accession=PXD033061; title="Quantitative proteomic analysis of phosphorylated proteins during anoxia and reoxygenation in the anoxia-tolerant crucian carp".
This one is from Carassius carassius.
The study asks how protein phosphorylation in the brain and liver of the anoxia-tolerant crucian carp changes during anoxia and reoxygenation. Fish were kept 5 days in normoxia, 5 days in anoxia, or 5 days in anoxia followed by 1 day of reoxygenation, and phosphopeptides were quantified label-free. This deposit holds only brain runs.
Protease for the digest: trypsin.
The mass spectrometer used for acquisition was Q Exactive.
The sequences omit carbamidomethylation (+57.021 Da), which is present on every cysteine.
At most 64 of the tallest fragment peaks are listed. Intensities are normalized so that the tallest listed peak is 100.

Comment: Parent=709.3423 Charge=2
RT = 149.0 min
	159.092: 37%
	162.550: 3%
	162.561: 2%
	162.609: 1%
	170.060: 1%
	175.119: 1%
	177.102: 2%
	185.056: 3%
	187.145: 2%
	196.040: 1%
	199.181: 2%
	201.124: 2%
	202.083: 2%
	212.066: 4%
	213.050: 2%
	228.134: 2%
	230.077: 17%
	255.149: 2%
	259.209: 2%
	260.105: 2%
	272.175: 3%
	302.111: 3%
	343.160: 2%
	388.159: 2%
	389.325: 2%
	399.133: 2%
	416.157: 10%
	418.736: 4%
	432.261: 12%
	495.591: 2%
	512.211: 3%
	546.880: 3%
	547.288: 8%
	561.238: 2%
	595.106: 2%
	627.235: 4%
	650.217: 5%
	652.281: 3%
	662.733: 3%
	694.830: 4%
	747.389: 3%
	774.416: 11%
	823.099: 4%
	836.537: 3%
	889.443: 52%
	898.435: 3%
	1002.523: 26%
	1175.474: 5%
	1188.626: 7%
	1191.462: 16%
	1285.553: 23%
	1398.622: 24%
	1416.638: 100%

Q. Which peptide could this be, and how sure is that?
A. DNWLDNIDWVK
ID confidence: 99%

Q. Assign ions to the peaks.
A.
W immonium 159.092
a2 202.083
b2-H2O 212.066
b2-NH3 213.050
int. NI 228.134
b2 230.077
int. LDN 343.160
a3 388.159
b3-NH3 399.133
b3 416.157
y3 432.261
b4-NH3 512.211
y4 547.288
b5-NH3 627.235
y6 774.416
y7 889.443
y8 1002.523

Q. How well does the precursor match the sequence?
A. Theory gives m/z 709.3410; the error is then +1.9 ppm.

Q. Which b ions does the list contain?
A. b2 and b3.

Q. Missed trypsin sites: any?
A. No.

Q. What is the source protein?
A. CD2 antigen cytoplasmic tail-binding protein 2 (LOC113045488, A0A6P6JPZ2, Carassius auratus), residues 136 to 146; number of other genes with the same peptide: 1.